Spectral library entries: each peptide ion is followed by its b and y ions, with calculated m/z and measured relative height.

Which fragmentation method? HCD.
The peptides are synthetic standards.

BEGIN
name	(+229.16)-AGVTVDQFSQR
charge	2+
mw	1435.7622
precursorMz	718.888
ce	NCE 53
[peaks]
[175.119, 74.0][y1] [301.207, 57.0][b1] [303.178, 12.0][y2] [333.172, 5.0][y5^2+] [358.229, 100.0][b2] [390.210, 10.0][y3] [457.297, 69.0][b3] [537.278, 4.0][y4] [558.345, 59.0][b4] [657.413, 9.0][b5]
[665.337, 12.0][y5] [772.440, 22.0][b6] [900.499, 3.0][b7]
END

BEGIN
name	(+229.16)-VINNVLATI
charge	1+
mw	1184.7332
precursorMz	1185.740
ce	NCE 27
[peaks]
[329.239, 18.0][b1] [442.323, 24.0][b2] [556.366, 17.0][b3] [670.409, 38.0][b4] [769.477, 100.0][b5] [857.509, 2.0][y8] [882.561, 98.0][b6] [953.598, 95.0][b7] [1054.646, 59.0][b8]
END

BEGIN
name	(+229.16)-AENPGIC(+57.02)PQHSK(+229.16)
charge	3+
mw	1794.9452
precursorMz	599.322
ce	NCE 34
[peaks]
[300.687, 44.0][y3^2+] [364.716, 5.0][y4^2+] [376.276, 25.0][y1] [413.243, 74.0][y5^2+] [430.250, 14.0][b2] [463.308, 91.0][y2] [493.258, 46.0][y6^2+] [544.293, 67.0][b3] [549.800, 2.0][y7^2+] [600.367, 73.0][y3]
[626.837, 18.0][y9^2+] [641.346, 3.0][b4] [667.330, 6.0][b10^2+] [683.859, 3.0][y10^2+] [698.367, 100.0][b5] [710.846, 4.0][b11^2+] [728.425, 11.0][y4] [811.451, 85.0][b6] [825.478, 79.0][y5] [971.482, 40.0][b7]
[985.509, 13.0][y6] [1196.593, 11.0][b9]
END

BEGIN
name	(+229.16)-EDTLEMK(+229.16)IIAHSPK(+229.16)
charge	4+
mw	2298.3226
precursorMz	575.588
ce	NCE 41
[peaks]
[237.168, 14.0][y2^2+] [359.213, 3.0][b1] [376.276, 58.0][y1] [473.328, 100.0][y2] [474.240, 17.0][b2] [560.361, 29.0][y3] [575.287, 21.0][b3] [575.688, 10.0][y11^3+] [653.360, 99.0][b7^2+] [688.371, 17.0][b4]
[697.419, 6.0][y4] [709.902, 62.0][b8^2+] [766.444, 37.0][b9^2+] [768.457, 6.0][y5] [801.962, 25.0][b10^2+] [817.414, 26.0][b5] [948.455, 6.0][b6]
END

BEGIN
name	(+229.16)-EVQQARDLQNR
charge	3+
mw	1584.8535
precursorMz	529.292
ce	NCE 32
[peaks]
[175.119, 27.0][y1] [289.162, 8.0][y2] [359.213, 15.0][b1] [417.220, 12.0][y3] [436.738, 2.0][y7^2+] [458.281, 31.0][b2] [471.272, 13.0][b6^2+] [500.768, 4.0][y8^2+] [528.785, 100.0][b7^2+] [530.305, 58.0][y4]
[564.797, 3.0][y9^2+] [585.327, 23.0][b8^2+] [586.340, 40.0][b3] [614.331, 28.0][y10^2+] [645.331, 34.0][y5] [649.357, 49.0][b9^2+] [706.378, 65.0][b10^2+]
END

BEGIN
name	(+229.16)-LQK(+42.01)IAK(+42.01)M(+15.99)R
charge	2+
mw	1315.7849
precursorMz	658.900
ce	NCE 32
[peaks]
[175.119, 72.0][y1] [322.154, 7.0][y2] [343.254, 100.0][b1] [377.755, 6.0][b4^2+] [413.273, 3.0][b5^2+] [471.313, 42.0][b2] [492.260, 5.0][y3] [498.326, 7.0][b6^2+] [641.418, 68.0][b3] [676.381, 10.0][y5]
[754.502, 56.0][b4] [825.540, 57.0][b5] [846.487, 9.0][y6] [974.545, 17.0][y7] [995.645, 39.0][b6] [1142.681, 3.0][b7]
END

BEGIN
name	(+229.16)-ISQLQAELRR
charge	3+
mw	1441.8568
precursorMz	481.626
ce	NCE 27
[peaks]
[175.119, 52.2][y1] [222.656, 69.6][y3^2+] [287.177, 4.3][y4^2+] [322.696, 8.7][y5^2+] [331.220, 4.3][y2] [343.254, 13.0][b1] [386.725, 8.7][y6^2+] [430.286, 8.7][b2] [443.267, 13.0][y7^2+] [444.304, 8.7][y3]
[550.812, 21.7][y9^2+] [558.345, 87.0][b3] [573.347, 13.0][y4] [634.880, 82.6][b9^2+] [644.384, 100.0][y5] [671.429, 39.1][b4] [772.442, 13.0][y6] [799.488, 8.7][b5] [999.567, 21.7][b7]
END

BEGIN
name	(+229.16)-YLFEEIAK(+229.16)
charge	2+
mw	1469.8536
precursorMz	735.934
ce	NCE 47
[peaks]
[376.276, 34.0][y1] [393.234, 100.0][b1] [447.313, 29.0][y2] [506.318, 45.0][b2] [560.397, 11.0][y3] [653.386, 22.0][b3] [689.440, 6.0][y4] [782.429, 25.0][b4] [818.482, 4.0][y5] [911.471, 20.0][b5]
[965.551, 3.0][y6]
END

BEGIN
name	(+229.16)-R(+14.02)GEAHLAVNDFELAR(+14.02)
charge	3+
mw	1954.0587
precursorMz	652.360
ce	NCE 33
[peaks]
[189.135, 15.0][y1] [260.172, 2.0][y2] [293.679, 3.0][b3^2+] [329.198, 5.0][b4^2+] [373.256, 7.0][y3] [397.727, 100.0][b5^2+] [400.287, 1.0][b1] [454.269, 66.0][b6^2+] [489.788, 81.0][b7^2+] [502.298, 5.0][y4]
[539.322, 21.0][b8^2+] [586.351, 4.0][b3] [596.343, 10.0][b9^2+] [649.367, 21.0][y5] [653.857, 22.0][b10^2+] [657.388, 5.0][b4] [727.391, 3.0][b11^2+] [764.394, 12.0][y6] [791.912, 10.0][b12^2+] [794.447, 15.0][b5]
[848.454, 2.0][b13^2+] [878.437, 34.0][y7] [883.973, 2.0][b14^2+] [907.531, 2.0][b6] [977.505, 25.0][y8] [1048.542, 32.0][y9] [1161.626, 7.0][y10]
END